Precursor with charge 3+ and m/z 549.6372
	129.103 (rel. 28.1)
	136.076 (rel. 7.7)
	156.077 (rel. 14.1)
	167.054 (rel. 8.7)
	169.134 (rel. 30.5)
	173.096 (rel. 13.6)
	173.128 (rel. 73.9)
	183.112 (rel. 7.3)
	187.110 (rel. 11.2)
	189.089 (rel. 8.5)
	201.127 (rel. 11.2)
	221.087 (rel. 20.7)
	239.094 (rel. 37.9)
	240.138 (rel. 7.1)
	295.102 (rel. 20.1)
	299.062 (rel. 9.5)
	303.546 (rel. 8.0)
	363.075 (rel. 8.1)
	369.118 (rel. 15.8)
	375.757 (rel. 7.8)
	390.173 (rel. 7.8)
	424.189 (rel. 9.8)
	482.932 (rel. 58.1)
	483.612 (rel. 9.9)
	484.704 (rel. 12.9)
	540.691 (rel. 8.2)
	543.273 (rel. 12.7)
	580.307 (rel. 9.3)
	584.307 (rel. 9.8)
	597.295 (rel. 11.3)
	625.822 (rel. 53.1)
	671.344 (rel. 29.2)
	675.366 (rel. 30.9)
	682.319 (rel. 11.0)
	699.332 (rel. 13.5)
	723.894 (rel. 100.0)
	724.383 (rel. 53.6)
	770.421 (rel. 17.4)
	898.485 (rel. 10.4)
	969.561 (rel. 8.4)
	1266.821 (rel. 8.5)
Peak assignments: y5 = 584.307, y6 = 671.344, y7 = 770.421, y9 = 969.561, y12(2+) = 625.822, y13(2+) = 675.366, y14(2+) = 723.894, y14(3+) = 482.932, b2 = 201.127, b2-H2O = 183.112, a2 = 173.128
Proposed peptides:
- SLPVGSHAKVSSPQPR 90%
Protein: Gastric inhibitory polypeptide (GIP, P09681)
Taxon: Homo sapiens

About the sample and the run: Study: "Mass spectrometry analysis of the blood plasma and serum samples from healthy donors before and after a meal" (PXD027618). Sampled organism(s): Homo sapiens. Experimental condition: material: blood serum; clinical group: healthy; extract: endogenous peptides (below 10 kDa ultrafiltrate, C18 desalted). The experiment did not involve protease digestion of the sample. Data acquired on Q Exactive HF.